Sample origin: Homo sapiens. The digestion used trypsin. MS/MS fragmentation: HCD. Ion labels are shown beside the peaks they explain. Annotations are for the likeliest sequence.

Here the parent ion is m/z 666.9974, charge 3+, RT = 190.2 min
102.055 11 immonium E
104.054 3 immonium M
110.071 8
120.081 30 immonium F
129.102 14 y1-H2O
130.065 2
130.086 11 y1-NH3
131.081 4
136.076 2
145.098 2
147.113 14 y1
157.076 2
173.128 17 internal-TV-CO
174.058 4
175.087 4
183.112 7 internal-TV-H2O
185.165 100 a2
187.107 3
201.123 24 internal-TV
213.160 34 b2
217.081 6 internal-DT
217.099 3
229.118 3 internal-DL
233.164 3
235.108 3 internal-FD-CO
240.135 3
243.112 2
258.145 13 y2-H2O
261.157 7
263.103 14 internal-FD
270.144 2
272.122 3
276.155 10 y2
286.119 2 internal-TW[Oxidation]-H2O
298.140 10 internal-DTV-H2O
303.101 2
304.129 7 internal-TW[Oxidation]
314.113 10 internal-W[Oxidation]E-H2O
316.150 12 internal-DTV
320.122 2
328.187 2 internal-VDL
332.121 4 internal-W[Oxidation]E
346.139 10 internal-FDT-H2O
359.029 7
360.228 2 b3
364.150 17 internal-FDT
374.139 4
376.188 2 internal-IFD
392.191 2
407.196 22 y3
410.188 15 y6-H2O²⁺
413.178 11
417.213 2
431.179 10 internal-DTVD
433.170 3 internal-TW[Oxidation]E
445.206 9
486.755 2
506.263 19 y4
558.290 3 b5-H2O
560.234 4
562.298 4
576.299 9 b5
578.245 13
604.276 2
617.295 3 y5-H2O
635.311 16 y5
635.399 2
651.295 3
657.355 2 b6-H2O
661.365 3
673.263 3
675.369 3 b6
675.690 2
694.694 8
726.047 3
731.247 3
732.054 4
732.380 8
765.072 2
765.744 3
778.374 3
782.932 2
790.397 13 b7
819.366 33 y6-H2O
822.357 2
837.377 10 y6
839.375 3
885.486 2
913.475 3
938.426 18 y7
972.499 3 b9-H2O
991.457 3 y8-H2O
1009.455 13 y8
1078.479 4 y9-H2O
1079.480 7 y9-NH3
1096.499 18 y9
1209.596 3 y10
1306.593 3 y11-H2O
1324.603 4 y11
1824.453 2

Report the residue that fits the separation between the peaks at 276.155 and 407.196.
The match is methionine (M): gap 131.041, residue mass 131.040.

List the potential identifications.
VIFDTVDLSATW[Oxidation]EVMEK
Estimated confidence: secure

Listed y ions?
y1, y2, y3, y4, y5, y6, y7, y8, y9, y10 and y11.

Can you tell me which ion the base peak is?
The ion a2 accounts for m/z 185.165: the first 2 residues (VI), charge 1+, minus CO.

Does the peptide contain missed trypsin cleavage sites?
It has none.

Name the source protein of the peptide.
Aldo-keto reductase family 1 member C4 (AKR1C4, P17516), residues 137 to 153.